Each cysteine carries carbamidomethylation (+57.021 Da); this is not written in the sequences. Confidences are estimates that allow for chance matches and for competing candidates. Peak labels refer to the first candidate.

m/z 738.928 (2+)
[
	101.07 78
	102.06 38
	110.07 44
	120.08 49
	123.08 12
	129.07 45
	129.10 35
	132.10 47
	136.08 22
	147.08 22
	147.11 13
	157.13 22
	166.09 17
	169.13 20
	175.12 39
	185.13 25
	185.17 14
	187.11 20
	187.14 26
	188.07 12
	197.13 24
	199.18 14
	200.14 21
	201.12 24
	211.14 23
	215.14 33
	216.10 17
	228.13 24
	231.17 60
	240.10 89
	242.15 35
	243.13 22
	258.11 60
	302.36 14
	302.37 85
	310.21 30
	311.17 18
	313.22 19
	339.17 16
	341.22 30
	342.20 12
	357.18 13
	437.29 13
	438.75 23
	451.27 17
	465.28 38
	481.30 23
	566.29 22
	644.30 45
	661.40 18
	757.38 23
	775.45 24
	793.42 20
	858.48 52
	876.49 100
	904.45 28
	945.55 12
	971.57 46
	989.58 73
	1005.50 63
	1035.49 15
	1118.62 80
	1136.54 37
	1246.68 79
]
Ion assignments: y1 +L at 132.10 | y2 +V at 231.17 | b2 +LT at 215.14 | b4 +IH at 465.28 | b6 +PV at 661.40 | b7 +N at 775.45 | b8 +T at 876.49 | b8^2 at 438.75 | b9 +I at 989.58 | b10 +E at 1118.62 | b11 +Q at 1246.68 | y3-18 at 341.22 | y3-17 at 342.20 | b2-18 at 197.13 | b3-18 at 310.21 | b8-18 at 858.48 | b9-18 at 971.57 | a2 at 187.14 | a4 at 437.29 | int. PVN at 311.17 | int. EQV-18 at 339.17 | int. EQV at 357.18 | immonium Q at 101.07 | immonium E at 102.06 | immonium H at 110.07
Possible peptides: {"LTIHPVNTIEQVL": 0.99}
Elemental formula: C67H113N17O20 | Calculated mass: 1475.8348 Da | Bond coverage: 9 of 12 | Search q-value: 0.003 | Protein: Lon protease (lon, A0A128JGR0) | Position in protein: 767-779 | Protein's organism: Legionella pneumophila | Measured neutral mass: 1475.841 Da | Peptide ends: one end was not made by the enzyme

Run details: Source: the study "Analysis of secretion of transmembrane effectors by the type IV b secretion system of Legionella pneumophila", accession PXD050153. The biological source of the sample is Legionella pneumophila. The digesting enzyme was trypsin. MS2 spectra: HCD, acquired on Q Exactive.